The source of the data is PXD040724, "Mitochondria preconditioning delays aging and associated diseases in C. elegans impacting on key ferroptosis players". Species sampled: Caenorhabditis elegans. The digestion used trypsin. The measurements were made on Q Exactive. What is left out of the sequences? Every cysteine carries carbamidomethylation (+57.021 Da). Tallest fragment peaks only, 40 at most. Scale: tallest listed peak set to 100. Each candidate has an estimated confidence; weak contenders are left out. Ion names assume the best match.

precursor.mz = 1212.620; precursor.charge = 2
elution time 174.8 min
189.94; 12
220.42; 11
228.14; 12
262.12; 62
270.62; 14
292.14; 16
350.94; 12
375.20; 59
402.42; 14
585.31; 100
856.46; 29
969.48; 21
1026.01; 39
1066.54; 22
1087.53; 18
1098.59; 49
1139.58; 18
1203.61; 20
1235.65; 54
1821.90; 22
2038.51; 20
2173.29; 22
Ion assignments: {"228.14": "int NI", "262.12": "b2", "292.14": "int GPH", "375.20": "b3", "585.31": "y5", "856.46": "y8", "1098.59": "y10", "1139.58": "b20^2", "1203.61": "precursor-H2O^2", "1235.65": "y11", "1821.90": "b16-H2O"}
Interpretation: FNIICLEDLAHEIATVGPHFK
ID confidence: very likely, 90%
Next best: none in contention
Mods: only the fixed ones
Monoisotopic mass: 2423.2308 Da
Matched intensity: 68%
Cleavages seen: 7 of 20
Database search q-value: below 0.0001
Protein match: Large ribosomal subunit protein uL30 (rpl-7, O01802)
Species: Caenorhabditis elegans